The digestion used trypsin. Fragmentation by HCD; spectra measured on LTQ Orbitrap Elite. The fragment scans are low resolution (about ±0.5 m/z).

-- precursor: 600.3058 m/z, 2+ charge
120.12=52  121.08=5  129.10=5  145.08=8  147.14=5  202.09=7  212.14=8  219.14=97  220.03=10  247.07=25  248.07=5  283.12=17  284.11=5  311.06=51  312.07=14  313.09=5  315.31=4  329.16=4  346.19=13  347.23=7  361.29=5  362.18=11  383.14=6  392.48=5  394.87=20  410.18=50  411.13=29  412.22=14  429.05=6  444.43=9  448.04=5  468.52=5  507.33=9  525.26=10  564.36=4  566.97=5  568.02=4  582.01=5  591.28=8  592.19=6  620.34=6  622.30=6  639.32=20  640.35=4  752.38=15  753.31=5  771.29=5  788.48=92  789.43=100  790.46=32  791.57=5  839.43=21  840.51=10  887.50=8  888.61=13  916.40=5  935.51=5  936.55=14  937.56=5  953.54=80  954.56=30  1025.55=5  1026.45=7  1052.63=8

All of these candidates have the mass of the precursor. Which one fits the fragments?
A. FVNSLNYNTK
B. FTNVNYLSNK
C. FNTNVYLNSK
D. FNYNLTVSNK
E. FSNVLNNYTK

Answer: A

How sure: 99%
Identified fragments: y1 at 147.14, y3 at 362.18, y4 at 525.26, y5 at 639.32, y6 at 752.38, y7 at 839.43, y8 at 953.54, y9 at 1052.63, b2 at 247.07, b3 at 361.29, y1-H2O at 129.10, y4-H2O at 507.33, y5-NH3 at 622.30, a2 at 219.14, a9 at 1025.55, prec-H2O²⁺ at 591.28, y5 isotope at 640.35, y6 isotope at 753.31, y7 isotope at 840.51, y8 isotope at 954.56